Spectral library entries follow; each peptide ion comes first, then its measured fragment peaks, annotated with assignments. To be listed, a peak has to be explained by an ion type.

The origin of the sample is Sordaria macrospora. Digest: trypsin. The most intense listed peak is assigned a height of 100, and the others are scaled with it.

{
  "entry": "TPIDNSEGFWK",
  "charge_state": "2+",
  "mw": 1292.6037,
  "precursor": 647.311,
  "moz": [120.0806, 129.1023, 130.0858, 147.1124, 159.0917, 171.1123, 183.1490, 199.1073, 211.1430, 294.1805, 312.1906, 316.1653, 326.1690, 333.1910, 427.2173, 440.2114, 480.2609, 524.2336, 537.2802, 596.7828, 638.2975, 666.3215, 753.3605, 850.3713, 867.3977, 965.4022, 982.4255, 1095.5094, 1192.5601, 1193.5535],
  "h": [8, 13, 9, 18, 21, 36, 35, 23, 13, 2, 11, 3, 10, 24, 8, 2, 8, 2, 17, 57, 5, 9, 14, 3, 29, 9, 100, 52, 4, 6],
  "assignment": ["immonium F", "y1-H2O+", "y1-NH3+", "y1+", "immonium W", "a2+", "internal PI-CO", "b2+", "internal PI", "b3-H2O+", "b3+", "y2-NH3+", "internal PID", "y2+", "b4+", "internal PIDN", "y3+", "b5-NH3+", "y4+", "y10++", "p-H2O++", "y5+", "y6+", "y7-NH3+", "y7+", "y8-NH3+", "y8+", "y9+", "y10+", "y10+ 13C"]
}
Confidence: 99%